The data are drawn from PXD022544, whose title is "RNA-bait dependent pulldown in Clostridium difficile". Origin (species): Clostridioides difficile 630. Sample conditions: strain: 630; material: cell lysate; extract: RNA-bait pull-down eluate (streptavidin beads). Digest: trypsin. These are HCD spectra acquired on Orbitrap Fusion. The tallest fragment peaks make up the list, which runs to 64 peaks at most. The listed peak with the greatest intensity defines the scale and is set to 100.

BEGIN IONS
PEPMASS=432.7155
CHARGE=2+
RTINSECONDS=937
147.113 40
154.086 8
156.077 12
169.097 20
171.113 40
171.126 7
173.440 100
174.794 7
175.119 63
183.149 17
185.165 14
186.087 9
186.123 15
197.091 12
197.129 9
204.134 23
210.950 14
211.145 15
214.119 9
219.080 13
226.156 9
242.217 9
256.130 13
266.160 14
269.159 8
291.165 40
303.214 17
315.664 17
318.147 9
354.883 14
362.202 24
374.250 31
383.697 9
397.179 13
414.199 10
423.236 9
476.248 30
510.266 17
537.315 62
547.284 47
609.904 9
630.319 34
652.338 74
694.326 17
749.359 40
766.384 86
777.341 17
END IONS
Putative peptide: GLM[Oxidation]ANASGK
Probability: 99%
Also possible: none found
Modifications: oxidation on M3; Molecular formula: C34H61N11O13S; Precursor mass error: -0.8 ppm; Bonds covered: 7 of 8; Protein's organism: Clostridioides difficile; Precursor neutral mass: 863.416 Da; Residues the ladder does not order: G1-L2
Explained peaks:
| m/z | ion |
|---|---|
| 147.113 | y1 |
| 171.113 | b2 |
| 186.123 | y2-H2O |
| 204.134 | y2 |
| 291.165 | y3 |
| 318.147 | b3 |
| 362.202 | y4 |
| 476.248 | y5 |
| 510.266 | b6-CH4SO |
| 547.284 | y6 |
| 630.319 | y7-CH4SO |
| 694.326 | y7 |